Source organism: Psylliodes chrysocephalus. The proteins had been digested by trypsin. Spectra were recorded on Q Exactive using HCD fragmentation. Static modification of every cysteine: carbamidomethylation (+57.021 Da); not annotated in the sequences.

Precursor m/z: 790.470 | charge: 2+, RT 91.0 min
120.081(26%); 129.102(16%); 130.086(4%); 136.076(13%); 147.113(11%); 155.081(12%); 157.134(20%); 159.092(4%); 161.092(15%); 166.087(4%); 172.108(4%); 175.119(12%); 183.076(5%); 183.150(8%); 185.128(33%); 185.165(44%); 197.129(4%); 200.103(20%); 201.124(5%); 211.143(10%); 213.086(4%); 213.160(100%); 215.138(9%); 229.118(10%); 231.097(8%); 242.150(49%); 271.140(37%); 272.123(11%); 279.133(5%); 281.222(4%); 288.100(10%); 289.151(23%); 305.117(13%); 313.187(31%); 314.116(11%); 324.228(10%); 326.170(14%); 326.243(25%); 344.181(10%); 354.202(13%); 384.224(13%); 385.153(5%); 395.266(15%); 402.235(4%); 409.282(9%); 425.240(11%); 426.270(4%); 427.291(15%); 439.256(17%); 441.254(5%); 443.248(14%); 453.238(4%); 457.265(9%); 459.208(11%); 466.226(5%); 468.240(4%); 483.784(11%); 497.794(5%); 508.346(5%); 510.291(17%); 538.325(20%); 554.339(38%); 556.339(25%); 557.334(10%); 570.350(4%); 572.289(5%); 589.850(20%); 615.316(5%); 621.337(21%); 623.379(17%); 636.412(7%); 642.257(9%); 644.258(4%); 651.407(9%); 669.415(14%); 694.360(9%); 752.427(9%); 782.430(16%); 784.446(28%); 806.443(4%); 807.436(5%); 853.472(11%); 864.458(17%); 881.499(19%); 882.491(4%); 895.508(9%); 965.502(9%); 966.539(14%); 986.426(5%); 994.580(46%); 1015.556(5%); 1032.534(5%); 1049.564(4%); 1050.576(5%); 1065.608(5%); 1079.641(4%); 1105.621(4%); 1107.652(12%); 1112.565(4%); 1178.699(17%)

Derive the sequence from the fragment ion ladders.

The precursor's neutral mass is 1578.925 Da, given m/z 790.470 and charge 2+.

The y series is read from the C-terminus and starts from water plus a proton (19.018):
y2 161.092: +142.074 = a mass that would fit A + A
y3 289.151: +128.059 = Q
y4 402.235: +113.084 = L/I
Intact peptide (MH+) less the final y ion: 1177.70 = an unread stretch

b series, read from the N-terminus, beginning at a proton (1.007):
b2 213.160: +212.153 = a gap (could be L/I + V, in either order)
b3 326.243: +113.083 = L/I
b4 427.291: +101.048 = T
b5 556.339: +129.048 = E
b6 669.415: +113.076 = L/I
b7 784.446: +115.031 = D
b8 881.499: +97.053 = P
b9 994.580: +113.081 = L/I
b10 1107.652: +113.072 = L/I
b11 1178.699: +71.047 = A

Putting the steps together: (212.153 Da)LTELDPLLALQ(142.074 Da). This is not a full sequence. I and L are not distinguished.

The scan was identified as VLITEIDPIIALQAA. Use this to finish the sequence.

VL weighs 212.152, for the gap of 212.153.
AA weighs 142.074, for the gap of 142.074.
Total: 1578.923 Da calculated, 1578.925 Da from the precursor.

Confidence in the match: confident
Interpreted peaks: 161.092: y2 | 185.165: a2 | 213.160: b2 | 271.140: y3-H2O | 272.123: y3-NH3 | 289.151: y3 | 313.187: ALQ internal | 324.228: PII internal | 326.170: IDP internal | 326.243: b3 | 344.181: ITE internal | 384.224: y4-H2O | 395.266: PIIA internal | 402.235: y4 | 409.282: b4-H2O | 426.270: IALQ internal | 427.291: b4 | 439.256: IDPI internal | 457.265: LITE internal | 459.208: TEID internal | 508.346: PIIAL internal | 538.325: b5-H2O | 556.339: b5 | 636.412: PIIALQ internal | 651.407: b6-H2O | 669.415: b6 | 784.446: b7 | 881.499: b8 | 994.580: b9 | 1107.652: b10 | 1178.699: b11